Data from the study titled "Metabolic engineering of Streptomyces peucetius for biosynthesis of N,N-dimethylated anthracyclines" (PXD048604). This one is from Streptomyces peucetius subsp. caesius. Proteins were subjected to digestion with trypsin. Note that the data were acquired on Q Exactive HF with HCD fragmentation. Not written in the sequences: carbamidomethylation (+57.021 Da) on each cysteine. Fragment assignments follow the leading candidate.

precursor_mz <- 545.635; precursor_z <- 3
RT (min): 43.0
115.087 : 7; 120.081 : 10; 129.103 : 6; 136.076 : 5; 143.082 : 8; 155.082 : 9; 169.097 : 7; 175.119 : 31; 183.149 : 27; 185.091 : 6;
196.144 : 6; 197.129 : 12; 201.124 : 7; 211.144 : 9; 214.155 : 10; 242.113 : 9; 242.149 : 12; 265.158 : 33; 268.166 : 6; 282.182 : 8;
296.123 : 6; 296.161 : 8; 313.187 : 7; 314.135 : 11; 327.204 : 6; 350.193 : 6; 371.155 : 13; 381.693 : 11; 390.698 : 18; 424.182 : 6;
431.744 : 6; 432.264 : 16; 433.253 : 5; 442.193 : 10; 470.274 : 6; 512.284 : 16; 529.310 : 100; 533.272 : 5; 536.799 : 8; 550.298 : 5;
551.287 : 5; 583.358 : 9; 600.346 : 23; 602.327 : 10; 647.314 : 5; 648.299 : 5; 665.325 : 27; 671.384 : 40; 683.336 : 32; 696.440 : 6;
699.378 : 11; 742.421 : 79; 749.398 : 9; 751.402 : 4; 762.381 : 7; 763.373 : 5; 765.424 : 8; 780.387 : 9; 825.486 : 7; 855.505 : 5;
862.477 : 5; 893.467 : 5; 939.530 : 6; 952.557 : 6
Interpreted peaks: 175.12 (y1 +R), 529.31 (y5), 265.16 (y5++), 600.35 (y6 +A), 671.38 (y7 +A), 742.42 (y8 +A), 855.51 (y9 +I), 952.56 (y10 +P), 242.15 (b2 +QL), 313.19 (b3 +A), 683.34 (b7), 780.39 (b8 +P), 893.47 (b9 +I), 512.28 (y5-NH3), 296.16 (b3-NH3), 550.30 (b6-H2O), 551.29 (b6-NH3), 665.33 (b7-H2O), 762.38 (b8-H2O), 214.16 (a2), 115.09 (internal-AA-CO), 143.08 (internal-AA), 155.08 (internal-GP), 169.10 (internal-AP), 183.15 (internal-PI-CO), 201.12 (internal-SI), 211.14 (internal-PI), 242.11 (internal-PGS), 282.18 (internal-PIA), 296.12 (internal-PTD-H2O), 314.14 (internal-PTD), 327.20 (internal-IAAA), 371.16 (internal-GPTD)
Leading candidate: QLAGPTDPIAAAPGSIR (firm)
Chemical formula: C71H119N21O23; Matched intensity: 71%; Taxon: Streptomyces peucetius